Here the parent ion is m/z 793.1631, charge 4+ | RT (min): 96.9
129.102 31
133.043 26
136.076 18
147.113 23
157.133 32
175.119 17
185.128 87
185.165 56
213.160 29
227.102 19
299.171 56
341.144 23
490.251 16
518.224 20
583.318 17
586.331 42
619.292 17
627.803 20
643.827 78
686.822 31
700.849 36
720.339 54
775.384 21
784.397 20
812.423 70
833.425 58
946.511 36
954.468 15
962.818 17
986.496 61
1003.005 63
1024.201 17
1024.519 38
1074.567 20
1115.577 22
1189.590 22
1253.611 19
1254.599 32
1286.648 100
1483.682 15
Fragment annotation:
m/z 812.423: y7
m/z 1003.005: b17++
m/z 986.496: y25+++
m/z 185.165: a2
m/z 586.331: y5
m/z 213.160: b2
m/z 1115.577: b19++
m/z 136.076: immonium Y
m/z 962.818: y24+++
m/z 175.119: y1
m/z 583.318: y10++
m/z 1024.201: y26+++
Match: VLAYFRPIDEEDATLRDPKQPEPLNSR
Estimated probability: 90%
Molecular formula: C140H221N39O45 | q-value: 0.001 | Protein: Calcineurin B homologous protein 2 (Chp2, Q9D869) | Location: 86-112 | Organism: Mus musculus | Measured neutral mass: 3168.623 Da

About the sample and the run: Species of origin: Mus musculus. Experimental condition: genotype: wild type; material: intestine; extract: integral membrane fraction (carbonate-extracted); time: adult. The digestion used trypsin.